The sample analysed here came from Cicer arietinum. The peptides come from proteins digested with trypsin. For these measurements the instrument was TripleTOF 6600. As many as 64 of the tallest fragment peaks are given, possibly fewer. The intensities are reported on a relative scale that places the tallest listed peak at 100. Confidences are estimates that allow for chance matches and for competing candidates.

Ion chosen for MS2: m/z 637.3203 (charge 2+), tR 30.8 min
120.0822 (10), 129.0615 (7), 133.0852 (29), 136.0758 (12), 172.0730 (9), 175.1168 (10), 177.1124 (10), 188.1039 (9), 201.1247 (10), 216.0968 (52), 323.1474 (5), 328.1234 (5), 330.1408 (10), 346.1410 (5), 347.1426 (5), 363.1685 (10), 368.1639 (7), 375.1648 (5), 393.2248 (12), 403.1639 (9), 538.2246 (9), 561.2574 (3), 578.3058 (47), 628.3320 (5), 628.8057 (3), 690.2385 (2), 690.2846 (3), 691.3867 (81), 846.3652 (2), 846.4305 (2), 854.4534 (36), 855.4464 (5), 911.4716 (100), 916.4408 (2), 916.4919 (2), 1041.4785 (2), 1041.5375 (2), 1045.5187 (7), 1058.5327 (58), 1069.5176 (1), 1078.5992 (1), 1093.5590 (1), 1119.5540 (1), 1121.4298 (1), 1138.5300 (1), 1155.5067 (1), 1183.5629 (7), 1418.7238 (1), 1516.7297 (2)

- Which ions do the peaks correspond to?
  y1 +R (175.1168) | y3 +AF (393.2248) | y5 +NA (578.3058) | y6 +I (691.3867) | y7 +Y (854.4534) | y8 +G (911.4716) | y9 +F (1058.5327) | b2 +TN (216.0968) | b3 +F (363.1685) | b3-NH3 (346.1410) | b4-NH3 (403.1639) | a2 (188.1039) | p-NH3++ (628.8057) | immonium F (120.0822) | immonium Y (136.0758)

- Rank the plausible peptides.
  TNFGYINAAFR (99%)